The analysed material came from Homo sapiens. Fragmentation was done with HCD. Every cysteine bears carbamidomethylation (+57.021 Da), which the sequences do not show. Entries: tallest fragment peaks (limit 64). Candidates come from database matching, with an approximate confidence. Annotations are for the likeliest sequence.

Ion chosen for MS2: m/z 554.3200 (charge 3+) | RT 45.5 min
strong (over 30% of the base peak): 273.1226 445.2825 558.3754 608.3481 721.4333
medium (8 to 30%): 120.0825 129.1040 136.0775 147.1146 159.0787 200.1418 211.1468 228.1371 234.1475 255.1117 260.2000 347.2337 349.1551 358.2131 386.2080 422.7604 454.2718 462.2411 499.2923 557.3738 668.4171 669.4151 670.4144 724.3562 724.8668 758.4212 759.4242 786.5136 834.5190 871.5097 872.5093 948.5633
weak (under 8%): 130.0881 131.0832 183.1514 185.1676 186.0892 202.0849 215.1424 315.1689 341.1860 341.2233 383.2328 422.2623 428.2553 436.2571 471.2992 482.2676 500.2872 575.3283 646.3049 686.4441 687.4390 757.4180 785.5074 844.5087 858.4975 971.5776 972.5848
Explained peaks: 608.3481 = y5, 721.4333 = y6, 273.1226 = int(ASN), 445.2825 = y4, 386.2080 = int(ASNL), 834.5190 = y7, 129.1040 = y1-H2O, 349.1551 = int(YGQ), 948.5633 = y8, 147.1146 = y1, 260.2000 = y2, 255.1117 = int(ASN-H2O), 462.2411 = int(LYGQ), 136.0775 = immonium Y, 315.1689 = int(SNL), 341.2233 = int(NLL), 130.0881 = y1-NH3, 428.2553 = y4-NH3, 215.1424 = a2
Leading candidate: ELRRASNLLYGQLK
Confidence: 0.99
Calculated monoisotopic mass: 1659.9420 Da | Bonds covered: 7 of 13 | Protein's organism: Homo sapiens | Observed mass: 1659.938 Da | Residues the ladder does not order: E1-S6, G11-Q12